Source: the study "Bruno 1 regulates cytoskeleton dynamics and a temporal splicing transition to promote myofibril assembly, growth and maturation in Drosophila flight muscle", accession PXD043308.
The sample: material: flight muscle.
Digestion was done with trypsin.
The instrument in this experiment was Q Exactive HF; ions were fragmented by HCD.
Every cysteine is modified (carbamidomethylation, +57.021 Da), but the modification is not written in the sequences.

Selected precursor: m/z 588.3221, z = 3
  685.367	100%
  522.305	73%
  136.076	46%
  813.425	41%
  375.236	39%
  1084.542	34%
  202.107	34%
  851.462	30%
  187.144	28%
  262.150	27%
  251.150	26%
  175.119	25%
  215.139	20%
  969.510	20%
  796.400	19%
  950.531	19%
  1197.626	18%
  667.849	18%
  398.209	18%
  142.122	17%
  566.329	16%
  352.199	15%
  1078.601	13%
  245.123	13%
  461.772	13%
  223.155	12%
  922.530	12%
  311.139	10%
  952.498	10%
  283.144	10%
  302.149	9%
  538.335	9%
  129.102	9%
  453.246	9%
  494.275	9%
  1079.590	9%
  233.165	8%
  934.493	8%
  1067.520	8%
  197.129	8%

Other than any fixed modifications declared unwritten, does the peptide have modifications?
No modifications to list.

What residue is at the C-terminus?
R (arginine).

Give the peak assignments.
175.12 y1 +R
262.15 y2 +S
375.24 y3 +I
522.31 y4 +F
685.37 y5 +Y
813.43 y6 +Q
969.51 y8 +GV
1084.54 y9 +D
1197.63 y10 +L
667.85 y11++ +H
215.14 b2 +IT
566.33 b5 +TIH
851.46 b8 +LDG
950.53 b9 +V
245.12 y2-NH3
796.40 y6-NH3
398.21 y6-H2O++
952.50 y8-NH3
1067.52 y9-NH3
197.13 b2-H2O
187.14 a2
538.34 a5
922.53 a9
223.16 internal-IH-CO
251.15 internal-IH
283.14 internal-YF-CO
311.14 internal-YF
352.20 internal-TIH
453.25 internal-TTIH
136.08 Y immonium

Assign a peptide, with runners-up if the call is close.
  ITTIHLDGVQYFISR (0.99)

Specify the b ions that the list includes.
b2, b5, b8 and b9.

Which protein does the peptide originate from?
MIP03875p (nw, C3KGN2), residues 21 to 35.

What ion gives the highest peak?
That peak, m/z 685.367, is y5: the last 5 residues (YFISR), charge 1+.